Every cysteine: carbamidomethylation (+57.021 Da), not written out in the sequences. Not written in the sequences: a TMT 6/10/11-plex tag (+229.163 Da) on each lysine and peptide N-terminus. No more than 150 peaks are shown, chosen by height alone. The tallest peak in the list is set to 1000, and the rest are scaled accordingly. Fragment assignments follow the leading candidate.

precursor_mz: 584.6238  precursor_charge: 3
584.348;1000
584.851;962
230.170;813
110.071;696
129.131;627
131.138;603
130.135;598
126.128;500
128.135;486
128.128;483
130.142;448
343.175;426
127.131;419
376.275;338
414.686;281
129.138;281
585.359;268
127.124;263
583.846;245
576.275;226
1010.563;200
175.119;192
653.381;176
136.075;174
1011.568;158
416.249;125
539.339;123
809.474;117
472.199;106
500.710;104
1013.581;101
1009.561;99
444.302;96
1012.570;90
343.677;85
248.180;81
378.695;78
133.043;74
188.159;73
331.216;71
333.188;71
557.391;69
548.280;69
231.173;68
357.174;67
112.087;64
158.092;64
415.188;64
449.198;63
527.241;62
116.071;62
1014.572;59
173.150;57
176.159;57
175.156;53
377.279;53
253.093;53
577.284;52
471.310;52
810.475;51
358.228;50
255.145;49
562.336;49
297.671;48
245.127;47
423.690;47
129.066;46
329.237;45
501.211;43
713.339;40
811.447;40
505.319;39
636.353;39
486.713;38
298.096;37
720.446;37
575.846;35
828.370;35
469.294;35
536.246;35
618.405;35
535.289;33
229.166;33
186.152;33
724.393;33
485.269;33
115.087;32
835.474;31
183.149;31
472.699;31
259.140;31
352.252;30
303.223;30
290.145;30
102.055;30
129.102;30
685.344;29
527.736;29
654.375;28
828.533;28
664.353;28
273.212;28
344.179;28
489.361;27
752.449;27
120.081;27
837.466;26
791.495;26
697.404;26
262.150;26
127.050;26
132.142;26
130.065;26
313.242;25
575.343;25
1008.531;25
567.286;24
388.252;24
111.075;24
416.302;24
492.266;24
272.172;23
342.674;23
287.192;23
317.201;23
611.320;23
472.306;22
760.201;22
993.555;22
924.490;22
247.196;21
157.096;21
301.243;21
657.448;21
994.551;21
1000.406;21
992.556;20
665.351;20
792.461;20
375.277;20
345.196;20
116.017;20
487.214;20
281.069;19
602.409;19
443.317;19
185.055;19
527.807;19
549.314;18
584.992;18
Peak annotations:
- 110.071: immonium H
- 111.075: immonium H M+1
- 126.128: tag reporter
- 127.124: tag reporter
- 127.131: tag reporter
- 128.128: tag reporter
- 128.135: tag reporter
- 129.131: tag reporter
- 129.138: tag reporter
- 130.135: tag reporter
- 130.142: tag reporter
- 131.138: tag reporter
- 132.142: tag reporter M+1
- 133.043: immonium C(cam)
- 136.075: immonium Y
- 230.170: whole tag
- 231.173: whole tag M+1
- 357.174: b3²⁺
- 376.275: y1
- 377.279: y1 M+1
- 388.252: a1
- 414.686: b4²⁺
- 415.188: b4²⁺ M+1
- 416.249: b1
- 472.199: b5²⁺
- 472.699: b5²⁺ M+1
- 500.710: b6²⁺
- 501.211: b6²⁺ M+1
- 539.339: y2
- 548.280: a2
- 576.275: b2
- 577.284: b2 M+1
- 636.353: y3-NH3
- 653.381: y3
- 685.344: a3
- 713.339: b3
- 752.449: y4
- 809.474: y5
- 810.475: y5 M+1
- 828.370: b4
- 924.490: y6
- 1000.406: b6
Top hit: WCHDN(deam)GVNYK, confident, 99%
Modified residues: deamidation on N5
Chemical formula: C72[13C]8H116N18[15N]2O22S
Precursor error: -0.4 ppm
Explained intensity: 55%
Bond coverage: 9 of 9
Neutral mass: 1750.850 Da

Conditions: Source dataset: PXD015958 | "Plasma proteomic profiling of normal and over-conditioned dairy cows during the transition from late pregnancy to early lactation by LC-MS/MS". Source organism: Bos taurus. Experimental condition: strain: Holstein; material: blood plasma. The peptides result from digestion with trypsin. Acquisition was done on Q Exactive Plus.